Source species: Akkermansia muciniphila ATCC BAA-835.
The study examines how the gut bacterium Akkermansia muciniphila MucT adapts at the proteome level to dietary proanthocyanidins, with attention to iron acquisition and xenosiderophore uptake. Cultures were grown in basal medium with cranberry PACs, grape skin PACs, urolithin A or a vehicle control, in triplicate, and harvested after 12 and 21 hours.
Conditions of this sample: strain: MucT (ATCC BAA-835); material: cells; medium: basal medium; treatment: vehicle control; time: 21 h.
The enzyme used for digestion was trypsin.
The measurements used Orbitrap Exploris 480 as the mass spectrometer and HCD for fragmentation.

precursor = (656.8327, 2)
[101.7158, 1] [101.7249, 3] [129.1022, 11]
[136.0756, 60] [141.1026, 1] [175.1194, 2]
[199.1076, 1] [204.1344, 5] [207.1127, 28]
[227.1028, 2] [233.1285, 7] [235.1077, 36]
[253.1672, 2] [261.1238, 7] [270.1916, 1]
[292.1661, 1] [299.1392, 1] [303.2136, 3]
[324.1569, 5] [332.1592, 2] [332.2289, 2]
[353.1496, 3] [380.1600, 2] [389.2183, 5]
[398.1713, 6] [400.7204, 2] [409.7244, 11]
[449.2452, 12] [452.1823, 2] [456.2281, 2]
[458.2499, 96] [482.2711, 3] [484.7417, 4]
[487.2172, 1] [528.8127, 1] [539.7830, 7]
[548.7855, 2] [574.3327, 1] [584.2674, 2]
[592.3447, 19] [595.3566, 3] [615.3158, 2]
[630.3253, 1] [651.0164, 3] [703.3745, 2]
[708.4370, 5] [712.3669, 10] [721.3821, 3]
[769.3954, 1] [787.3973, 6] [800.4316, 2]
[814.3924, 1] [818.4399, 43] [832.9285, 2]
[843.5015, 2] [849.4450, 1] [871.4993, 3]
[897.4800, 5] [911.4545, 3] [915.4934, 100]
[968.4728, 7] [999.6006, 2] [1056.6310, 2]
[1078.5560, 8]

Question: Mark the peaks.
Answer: 204.1344 (y2+ +GK); 332.2289 (y3+ +K); 592.3447 (y5+ +PY); 721.3821 (y6+ +E); 818.4399 (y7+ +P); 409.7244 (y7++); 915.4934 (y8+ +P); 458.2499 (y8++); 1078.5560 (y9+ +Y); 539.7830 (y9++); 235.1077 (b2+ +AY); 398.1713 (b3+ +Y); 129.1022 (y1-H2O+); 703.3745 (y6-H2O+); 800.4316 (y7-H2O+); 400.7204 (y7-H2O++); 897.4800 (y8-H2O+); 449.2452 (y8-H2O++); 380.1600 (b3-H2O+); 207.1127 (a2+); 199.1076 (internal PE-CO); 227.1028 (internal PE); 233.1285 (internal YP-CO); 261.1238 (internal YP); 292.1661 (internal YK); 324.1569 (internal PPE); 389.2183 (internal PYK); 487.2172 (internal YPPE); 584.2674 (internal PPEPY); 615.3158 (internal PEPYK); 712.3669 (internal PPEPYK); 136.0756 (immonium Y)

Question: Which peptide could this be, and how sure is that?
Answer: AYYPPEPYKGK
Confidence: 99%
Not ruled out: none
Probably co-isolated: LRPDLIYKGPMNHEKR (3+), giving 175.1194 (y1+); 270.1916 (b2+); 303.2136 (y2+); 482.2711 (b4+); 595.3566 (b5+); 708.4370 (b6+); 871.4993 (b7+); 911.4545 (y7+); 968.4728 (y8+); 999.6006 (b8+)